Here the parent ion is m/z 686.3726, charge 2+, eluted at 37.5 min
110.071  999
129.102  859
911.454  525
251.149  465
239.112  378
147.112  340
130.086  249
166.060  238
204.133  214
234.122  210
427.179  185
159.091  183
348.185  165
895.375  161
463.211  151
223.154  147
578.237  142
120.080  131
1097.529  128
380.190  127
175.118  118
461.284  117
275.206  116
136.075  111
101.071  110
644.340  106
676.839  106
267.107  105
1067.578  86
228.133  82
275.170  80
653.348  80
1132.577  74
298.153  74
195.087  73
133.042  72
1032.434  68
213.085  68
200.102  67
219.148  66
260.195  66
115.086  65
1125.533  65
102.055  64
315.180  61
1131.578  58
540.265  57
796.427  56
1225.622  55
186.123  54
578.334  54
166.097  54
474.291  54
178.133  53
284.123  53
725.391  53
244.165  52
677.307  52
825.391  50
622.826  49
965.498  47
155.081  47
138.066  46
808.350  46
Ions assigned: y1-H2O (129.102), y1-NH3 (130.086), y1 (147.112), immonium W (159.091), y2 (275.206), y3 (461.284), b10-H2O(2+) (540.265), y10(2+) (578.334), b7 (725.391), b8 (796.427), b9 (911.454), b10 (1097.529), b11 (1225.622)
Proposed sequence: TDRAPLAADWKK
Chance of being right: 99%
Next best: none close
PTMs: none
Calculated monoisotopic mass: 1370.7306 Da
Share of listed intensity explained: 31%
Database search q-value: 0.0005
Observed mass: 1370.731 Da
Order not shown by the fragments: T1-D2, R3-A7
Probably co-isolated: LHETAAMAAQHSMVDDGSGK [z=3] - y2 (204.133), b2 (251.149), y4 (348.185), b3 (380.190), y5 (463.211), y6 (578.237), y7 (677.307), y8 (808.350), b8 (825.391), y9 (895.375), y10 (1032.434)

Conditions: Sample origin: Sparus aurata. Sample conditions: material: skin mucus; treatment: hypoxia. The protease used was trypsin. MS used: Q Exactive.